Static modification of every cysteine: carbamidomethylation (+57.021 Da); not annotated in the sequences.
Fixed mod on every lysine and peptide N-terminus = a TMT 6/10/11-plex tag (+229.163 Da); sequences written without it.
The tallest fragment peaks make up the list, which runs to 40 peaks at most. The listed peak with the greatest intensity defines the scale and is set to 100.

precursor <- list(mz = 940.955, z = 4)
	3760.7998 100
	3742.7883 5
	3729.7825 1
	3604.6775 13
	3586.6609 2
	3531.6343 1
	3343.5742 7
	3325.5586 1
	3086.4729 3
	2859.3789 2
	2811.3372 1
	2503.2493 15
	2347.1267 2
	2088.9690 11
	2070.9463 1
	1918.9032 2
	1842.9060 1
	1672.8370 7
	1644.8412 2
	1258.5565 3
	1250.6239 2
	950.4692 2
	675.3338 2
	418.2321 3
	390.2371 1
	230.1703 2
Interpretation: GMP(ox)GSP(ox)GGPGSDGKP(ox)GPP(ox)GSQGESGRP(ox)GPP(ox)GPSGPR
Estimated confidence: 20%
Also possible: GMP(ox)GSPGGP(ox)GSDGKP(ox)GPP(ox)GSQGESGRP(ox)GPP(ox)GPSGPR 5%
Same sequence; the site is what is uncertain.
Fragment annotation under the best match:
- 950.4692: y10
- 1250.6239: y13 +SGR
- 1918.9032: y20
- 2088.9690: y22 +P(ox)G
- 2503.2493: y24 +GK
- 2859.3789: y28
- 3086.4729: y31 +P(ox)GG
- 3343.5742: y34 +P(ox)GS
- 418.2321: b2 +GM
- 675.3338: b5 +P(ox)GS
- 1258.5565: b12
- 1672.8370: b14 +GK
- 1842.9060: b16 +P(ox)G
- 2811.3372: b26
- 3586.6609: b35
- 2070.9463: y22-18
- 3325.5586: y34-18
- 390.2371: a2
- 1644.8412: a14
- 3760.7998: prec
- 230.1703: cleaved tag

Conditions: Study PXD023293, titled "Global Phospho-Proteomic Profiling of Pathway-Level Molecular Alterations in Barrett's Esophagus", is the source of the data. This sample is of Homo sapiens origin. Experimental condition: material: esophageal biopsy; multiplexed: Barrett's esophagus, paired adjacent normal and non-Barrett's control biopsies. Protease for the digest: trypsin. Data acquired on Q Exactive HF-X. Fragment peaks have been charge-reduced to 1+ wherever their charge could be determined.